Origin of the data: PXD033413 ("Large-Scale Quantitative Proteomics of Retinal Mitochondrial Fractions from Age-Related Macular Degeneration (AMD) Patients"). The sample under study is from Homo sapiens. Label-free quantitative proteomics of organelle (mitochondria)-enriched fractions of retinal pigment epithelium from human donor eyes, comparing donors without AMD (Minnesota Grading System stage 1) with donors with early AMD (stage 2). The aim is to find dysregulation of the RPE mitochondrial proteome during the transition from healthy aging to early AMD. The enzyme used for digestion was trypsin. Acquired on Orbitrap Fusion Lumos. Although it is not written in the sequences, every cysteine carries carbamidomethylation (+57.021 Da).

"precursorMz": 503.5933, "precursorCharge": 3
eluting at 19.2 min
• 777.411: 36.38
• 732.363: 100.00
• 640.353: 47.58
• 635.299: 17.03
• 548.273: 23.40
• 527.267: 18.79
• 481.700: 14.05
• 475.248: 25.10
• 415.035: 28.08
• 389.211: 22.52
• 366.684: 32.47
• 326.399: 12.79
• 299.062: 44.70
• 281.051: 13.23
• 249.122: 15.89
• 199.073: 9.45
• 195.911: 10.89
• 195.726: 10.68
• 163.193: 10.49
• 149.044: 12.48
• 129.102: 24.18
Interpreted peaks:
548.273: y5
732.363: y7 +PS
366.684: y7(2+)
527.267: b4
640.353: b5 +L
777.411: b6 +H
389.211: b6(2+)
Putative IDs:
1) RQNQLHPSSAQSR [90%]
Mods: none; Matched intensity: 53%; Species: Homo sapiens; Neutral mass: 1507.758 Da; Residues whose order the peaks leave open: R1-Q4, P7-S8, S9-R13